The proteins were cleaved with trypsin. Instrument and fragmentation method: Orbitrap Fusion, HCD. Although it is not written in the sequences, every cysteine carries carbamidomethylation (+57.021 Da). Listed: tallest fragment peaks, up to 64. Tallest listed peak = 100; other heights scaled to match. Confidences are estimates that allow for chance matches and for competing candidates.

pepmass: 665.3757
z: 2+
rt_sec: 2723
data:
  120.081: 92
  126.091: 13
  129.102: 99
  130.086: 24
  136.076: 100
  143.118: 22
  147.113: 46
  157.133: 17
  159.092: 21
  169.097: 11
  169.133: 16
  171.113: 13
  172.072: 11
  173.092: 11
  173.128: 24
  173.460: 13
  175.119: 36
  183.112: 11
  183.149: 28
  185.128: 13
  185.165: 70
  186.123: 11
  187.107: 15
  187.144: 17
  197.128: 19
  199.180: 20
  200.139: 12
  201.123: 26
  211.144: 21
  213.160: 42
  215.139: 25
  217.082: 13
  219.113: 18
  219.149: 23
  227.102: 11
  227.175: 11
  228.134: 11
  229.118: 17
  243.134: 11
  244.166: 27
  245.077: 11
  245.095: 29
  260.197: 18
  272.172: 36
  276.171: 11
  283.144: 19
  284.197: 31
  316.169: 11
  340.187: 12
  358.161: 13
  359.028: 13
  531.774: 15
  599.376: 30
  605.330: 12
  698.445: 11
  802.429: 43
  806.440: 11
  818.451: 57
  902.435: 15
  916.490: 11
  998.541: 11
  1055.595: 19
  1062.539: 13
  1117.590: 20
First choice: VIAMLPTNTEIK
ID confidence: 90%
Mods: none
Precursor error: -0.4 ppm
Matched intensity: 26%
Cleavages seen: 5 of 11
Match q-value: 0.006
Residues whose order the peaks leave open: V1-I2, M4-L5, P6-E10
Peak assignments:
129.10	y1-H2O
130.09	y1-NH3
147.11	y1
185.17	a2
213.16	b2
260.20	y2
284.20	b3
802.43	y7
1117.59	y10